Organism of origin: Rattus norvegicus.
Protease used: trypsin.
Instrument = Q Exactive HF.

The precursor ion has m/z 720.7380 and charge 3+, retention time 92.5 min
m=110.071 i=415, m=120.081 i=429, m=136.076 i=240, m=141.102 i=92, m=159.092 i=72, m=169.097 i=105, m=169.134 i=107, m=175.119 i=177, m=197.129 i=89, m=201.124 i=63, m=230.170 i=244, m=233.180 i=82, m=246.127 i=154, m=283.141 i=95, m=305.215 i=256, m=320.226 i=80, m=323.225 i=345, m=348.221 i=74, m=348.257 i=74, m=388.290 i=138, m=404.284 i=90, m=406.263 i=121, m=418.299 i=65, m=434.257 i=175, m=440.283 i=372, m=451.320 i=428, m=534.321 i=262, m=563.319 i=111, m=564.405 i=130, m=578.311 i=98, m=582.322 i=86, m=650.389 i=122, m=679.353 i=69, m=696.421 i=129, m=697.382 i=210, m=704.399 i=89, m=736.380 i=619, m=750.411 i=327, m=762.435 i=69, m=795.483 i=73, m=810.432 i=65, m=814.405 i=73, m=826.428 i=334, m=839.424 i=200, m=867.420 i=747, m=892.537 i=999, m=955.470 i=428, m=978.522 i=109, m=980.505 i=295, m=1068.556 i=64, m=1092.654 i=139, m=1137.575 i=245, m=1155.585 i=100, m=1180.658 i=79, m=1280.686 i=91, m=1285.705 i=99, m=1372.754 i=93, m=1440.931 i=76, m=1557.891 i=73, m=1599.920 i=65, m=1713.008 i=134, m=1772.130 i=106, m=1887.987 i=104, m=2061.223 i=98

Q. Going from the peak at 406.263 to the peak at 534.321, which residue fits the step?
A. The peaks are 128.058 apart, matching glutamine (Q) with residue mass 128.059.

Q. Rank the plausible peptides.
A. (tmtpro)-TQYEEISIPVALLSHR, confident

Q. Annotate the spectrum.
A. 110.071 is imm. H | 136.076 is imm. Y | 175.119 is y1 | 305.215 is tag ion | 406.263 is b1 | 534.321 is b2 | 696.421 is y6 | 697.382 is b3 | 795.483 is y7 | 826.428 is b4 | 892.537 is y8 | 955.470 is b5 | 1068.556 is b6 | 1092.654 is y10 | 1137.575 is b7-H2O | 1155.585 is b7

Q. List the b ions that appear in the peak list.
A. b1, b2, b3, b4, b5, b6 and b7.

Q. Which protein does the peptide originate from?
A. Signal peptide peptidase-like 2B (Sppl2b, Q5PQL3), residues 125 to 140.